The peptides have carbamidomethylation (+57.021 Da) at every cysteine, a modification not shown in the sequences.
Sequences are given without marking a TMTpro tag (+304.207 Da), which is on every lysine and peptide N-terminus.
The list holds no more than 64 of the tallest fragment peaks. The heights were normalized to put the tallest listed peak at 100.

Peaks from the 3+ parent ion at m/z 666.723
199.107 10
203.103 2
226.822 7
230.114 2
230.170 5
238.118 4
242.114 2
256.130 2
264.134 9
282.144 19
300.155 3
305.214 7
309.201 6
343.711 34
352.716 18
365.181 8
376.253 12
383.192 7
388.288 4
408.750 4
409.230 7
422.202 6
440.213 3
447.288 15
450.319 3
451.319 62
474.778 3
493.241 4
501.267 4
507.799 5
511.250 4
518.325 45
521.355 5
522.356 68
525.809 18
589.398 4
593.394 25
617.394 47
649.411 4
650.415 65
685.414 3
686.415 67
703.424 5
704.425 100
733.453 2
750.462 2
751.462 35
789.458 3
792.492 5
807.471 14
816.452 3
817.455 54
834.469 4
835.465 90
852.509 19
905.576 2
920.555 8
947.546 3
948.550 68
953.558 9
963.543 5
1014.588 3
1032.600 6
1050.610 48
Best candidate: AAAVSMIPTTTGAAK
Confidence: 0.99
Theoretical neutral mass: 1997.1476 Da; Matched intensity: 83%; Bond coverage: 14 of 14; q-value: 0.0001; Order taken from the database: none
Assigned peaks:
| m/z | ion |
|---|---|
| 451.32 | y1 |
| 522.36 | y2 |
| 593.39 | y3 |
| 650.42 | y4 |
| 751.46 | y5 |
| 852.51 | y6 |
| 953.56 | y7 |
| 1050.61 | y8 |
| 525.81 | y8++ |
| 376.25 | b1 |
| 447.29 | b2 |
| 518.33 | b3 |
| 617.39 | b4 |
| 704.43 | b5 |
| 835.47 | b6 |
| 948.55 | b7 |
| 733.45 | y5-H2O |
| 1032.60 | y8-H2O |
| 686.42 | b5-H2O |
| 817.46 | b6-H2O |
| 589.40 | a4 |
| 807.47 | a6 |
| 920.56 | a7 |
| 199.11 | int. PT |
| 203.10 | int. TT |
| 230.11 | int. TGA |
| 282.14 | int. PTT-H2O |
| 300.16 | int. PTT |
| 305.21 | whole tag |

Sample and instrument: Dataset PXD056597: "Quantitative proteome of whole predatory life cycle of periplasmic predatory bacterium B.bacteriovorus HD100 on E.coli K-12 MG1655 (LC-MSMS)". The sample was taken from Bdellovibrio bacteriovorus HD100. Recorded for this sample: strain: HD100 and K-12 MG1655; material: cell pellet; genotype: wild type; medium: Ca/HEPES buffer. The protease here was trypsin. MS used: Orbitrap Fusion Lumos.